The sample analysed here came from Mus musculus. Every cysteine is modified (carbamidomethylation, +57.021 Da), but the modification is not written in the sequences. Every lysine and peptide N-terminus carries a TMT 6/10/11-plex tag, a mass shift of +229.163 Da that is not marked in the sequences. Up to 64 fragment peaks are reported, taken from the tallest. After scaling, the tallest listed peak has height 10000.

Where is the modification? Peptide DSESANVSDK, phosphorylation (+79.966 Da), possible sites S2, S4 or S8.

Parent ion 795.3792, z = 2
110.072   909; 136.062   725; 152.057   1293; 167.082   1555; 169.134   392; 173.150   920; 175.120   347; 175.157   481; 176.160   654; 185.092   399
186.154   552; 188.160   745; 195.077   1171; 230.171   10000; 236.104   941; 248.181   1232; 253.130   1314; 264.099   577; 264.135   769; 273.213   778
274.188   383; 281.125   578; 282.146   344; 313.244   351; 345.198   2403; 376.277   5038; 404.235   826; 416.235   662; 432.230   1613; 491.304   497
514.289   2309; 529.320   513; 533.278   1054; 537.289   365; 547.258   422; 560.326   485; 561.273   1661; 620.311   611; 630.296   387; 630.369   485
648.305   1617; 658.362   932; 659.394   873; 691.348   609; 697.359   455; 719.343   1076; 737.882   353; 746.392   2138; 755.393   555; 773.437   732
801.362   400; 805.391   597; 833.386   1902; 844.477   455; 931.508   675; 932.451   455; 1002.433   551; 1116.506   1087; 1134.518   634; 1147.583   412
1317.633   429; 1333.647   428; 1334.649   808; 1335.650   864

Supporting ion data: b4 at 648.305, b5 at 719.343 and b6 at 833.386. Fit: S8, not S4. The ions b3 at 561.273, b4 at 648.305 and b6 at 833.386 fit S8 and not S2. The answer is S8, corresponding to DSESANVS[+79.9663]DK.

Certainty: 0.99
Matched peaks: 230.171 tag ion, 345.198 b1, 376.277 y1, 404.235 a2, 432.230 b2, 491.304 y2, 533.278 a3, 560.326 y3-H3PO4, 561.273 b3, 620.311 a4, 630.296 b4-H2O, 648.305 b4, 659.394 y4-H3PO4, 691.348 a5, 719.343 b5, 746.392 prec-H3PO4++, 773.437 y5-H3PO4, 805.391 a6, 833.386 b6, 844.477 y6-H3PO4, 931.508 y7-H3PO4, 932.451 b7, 1116.506 b9-H3PO4, 1147.583 y9-H3PO4